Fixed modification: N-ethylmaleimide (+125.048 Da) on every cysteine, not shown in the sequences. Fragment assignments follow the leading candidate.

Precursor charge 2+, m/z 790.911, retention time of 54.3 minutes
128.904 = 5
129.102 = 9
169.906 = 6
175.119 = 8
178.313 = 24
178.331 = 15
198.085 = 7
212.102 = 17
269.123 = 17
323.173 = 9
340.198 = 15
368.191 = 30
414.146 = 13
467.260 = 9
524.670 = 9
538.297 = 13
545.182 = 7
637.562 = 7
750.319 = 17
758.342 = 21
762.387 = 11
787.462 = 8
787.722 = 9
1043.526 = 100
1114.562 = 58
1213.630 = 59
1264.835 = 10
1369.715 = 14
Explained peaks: 175.12 [y1] | 1043.53 [y8] | 1114.56 [y9] | 1213.63 [y10] | 1369.72 [y12] | 212.10 [b2] | 269.12 [b3] | 368.19 [b4] | 467.26 [b5] | 538.30 [b6] | 340.20 [a4]
Ranked matches:
#1 PNGVVAPQNEIWTR (90%)
Elemental formula: C70H109N21O21; Backbone bonds with an ion: 6 of 13; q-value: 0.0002; Precursor neutral mass: 1579.807 Da; Stretches of unproven order: P1-N2, P7-T13

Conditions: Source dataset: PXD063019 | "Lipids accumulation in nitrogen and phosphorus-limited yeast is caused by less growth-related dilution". Species in the dataset: Yarrowia lipolytica and Rhodotorula toruloides. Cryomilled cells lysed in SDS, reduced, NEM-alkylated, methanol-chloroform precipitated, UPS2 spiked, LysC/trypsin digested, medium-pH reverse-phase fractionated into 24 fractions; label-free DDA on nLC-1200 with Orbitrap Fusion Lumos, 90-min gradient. Recorded for this sample: strain: IFO0880; material: cells; method: label-free data-dependent acquisition, Orbitrap Fusion Lumos. Proteolysis: trypsin. Dissociation method: HCD.